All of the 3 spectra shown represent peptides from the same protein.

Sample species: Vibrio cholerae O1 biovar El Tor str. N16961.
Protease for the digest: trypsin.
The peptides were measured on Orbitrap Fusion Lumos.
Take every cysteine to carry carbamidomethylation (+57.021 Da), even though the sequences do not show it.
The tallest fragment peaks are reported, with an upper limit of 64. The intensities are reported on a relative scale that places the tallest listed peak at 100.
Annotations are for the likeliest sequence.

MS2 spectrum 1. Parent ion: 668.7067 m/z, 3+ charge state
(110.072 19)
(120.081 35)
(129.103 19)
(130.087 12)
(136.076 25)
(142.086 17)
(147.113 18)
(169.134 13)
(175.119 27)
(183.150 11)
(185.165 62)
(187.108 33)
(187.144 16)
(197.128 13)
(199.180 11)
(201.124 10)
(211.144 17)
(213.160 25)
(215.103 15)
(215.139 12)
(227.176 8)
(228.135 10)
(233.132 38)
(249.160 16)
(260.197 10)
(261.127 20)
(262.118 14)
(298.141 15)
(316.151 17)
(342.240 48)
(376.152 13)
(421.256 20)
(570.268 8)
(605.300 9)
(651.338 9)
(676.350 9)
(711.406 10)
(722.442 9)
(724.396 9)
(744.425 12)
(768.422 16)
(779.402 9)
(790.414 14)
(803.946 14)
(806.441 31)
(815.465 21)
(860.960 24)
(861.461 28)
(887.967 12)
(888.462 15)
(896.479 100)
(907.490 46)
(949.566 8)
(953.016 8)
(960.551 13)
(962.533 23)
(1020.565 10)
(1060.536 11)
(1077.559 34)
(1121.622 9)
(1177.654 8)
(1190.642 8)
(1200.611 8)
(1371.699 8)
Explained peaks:
imm(F)	120.081
y1	175.119
a2	185.165
b2	213.160
y3	421.256
y12(2+)	711.406
y13(2+)	768.422
y14(2+)	803.946
y15(2+)	860.960
y15(2+)+i	861.461
y16-17(2+)	887.967
b9	888.462
y16(2+)	896.479
y17(2+)	953.016
y8	960.551
Peptide candidates: {"VIANANFTGRPITIDFVR": "99%"}

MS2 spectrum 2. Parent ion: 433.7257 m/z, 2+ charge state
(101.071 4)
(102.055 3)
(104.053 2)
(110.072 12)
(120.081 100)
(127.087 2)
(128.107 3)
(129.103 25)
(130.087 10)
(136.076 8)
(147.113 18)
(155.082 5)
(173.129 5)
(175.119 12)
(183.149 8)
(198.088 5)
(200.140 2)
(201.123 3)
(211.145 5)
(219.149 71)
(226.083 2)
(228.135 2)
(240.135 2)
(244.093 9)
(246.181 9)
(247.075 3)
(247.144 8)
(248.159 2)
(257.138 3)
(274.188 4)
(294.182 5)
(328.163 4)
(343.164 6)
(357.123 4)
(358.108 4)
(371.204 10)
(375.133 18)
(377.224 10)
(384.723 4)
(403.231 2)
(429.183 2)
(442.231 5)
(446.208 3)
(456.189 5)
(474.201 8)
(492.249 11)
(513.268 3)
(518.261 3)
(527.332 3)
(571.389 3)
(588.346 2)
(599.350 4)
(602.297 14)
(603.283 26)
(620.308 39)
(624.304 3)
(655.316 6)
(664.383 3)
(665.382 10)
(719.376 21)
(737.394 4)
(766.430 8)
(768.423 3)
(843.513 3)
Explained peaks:
imm(Q)	101.071
imm(M)	104.053
imm(F)	120.081
y1-18	129.103
y1-17	130.087
y1	147.113
int. VQ-28	200.140
a2	219.149
int. VQ	228.135
int. QD	244.093
y2	246.181
int. DM	247.075
b2	247.144
int. VQD	343.164
int. QDM	375.133
y3	377.224
int. VQDM	474.201
y4	492.249
y5-18	602.297
y5-17	603.283
y5	620.308
y6	719.376
Peptide candidates: {"FVQDMVK": "99%"}

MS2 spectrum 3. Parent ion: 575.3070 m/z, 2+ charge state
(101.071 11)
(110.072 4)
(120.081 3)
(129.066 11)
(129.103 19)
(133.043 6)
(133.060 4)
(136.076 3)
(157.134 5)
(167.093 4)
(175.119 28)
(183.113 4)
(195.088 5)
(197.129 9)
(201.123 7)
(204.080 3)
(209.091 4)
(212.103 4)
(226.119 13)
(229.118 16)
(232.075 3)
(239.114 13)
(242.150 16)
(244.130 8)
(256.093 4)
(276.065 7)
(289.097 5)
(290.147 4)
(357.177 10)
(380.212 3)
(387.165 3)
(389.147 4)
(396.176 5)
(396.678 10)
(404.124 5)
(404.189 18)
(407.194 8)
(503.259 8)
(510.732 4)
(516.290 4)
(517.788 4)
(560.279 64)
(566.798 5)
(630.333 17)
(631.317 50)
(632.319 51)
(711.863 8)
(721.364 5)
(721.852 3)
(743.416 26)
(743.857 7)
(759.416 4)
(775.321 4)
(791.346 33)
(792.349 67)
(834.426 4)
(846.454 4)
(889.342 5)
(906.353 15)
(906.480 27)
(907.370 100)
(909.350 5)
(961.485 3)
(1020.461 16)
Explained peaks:
imm(Y)	136.076
y1	175.119
b2-18	226.119
b2	244.130
b3	407.194
y4	516.290
y8(2+)	517.788
y5	630.333
y6	743.416
y7	906.480
Peptide candidates: {"DKYLNNINR": "99%"}
Likely interfering peptide: GALDCAGVNDR [z=2] - b2 129.066, b3 242.150, y2 290.147, b4 357.177, y3 404.189, y4 503.259, y5 560.279, y6 631.317, y7 791.346

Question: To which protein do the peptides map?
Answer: Chromosomal replication initiator protein DnaA (dnaA, Q9KVX6).

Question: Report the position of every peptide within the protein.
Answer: DKYLNNINR (53-61), FVQDMVK (206-212), VIANANFTGRPITIDFVR (343-360).

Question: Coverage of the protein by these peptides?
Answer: That is 34 of 467 residues, so 7%.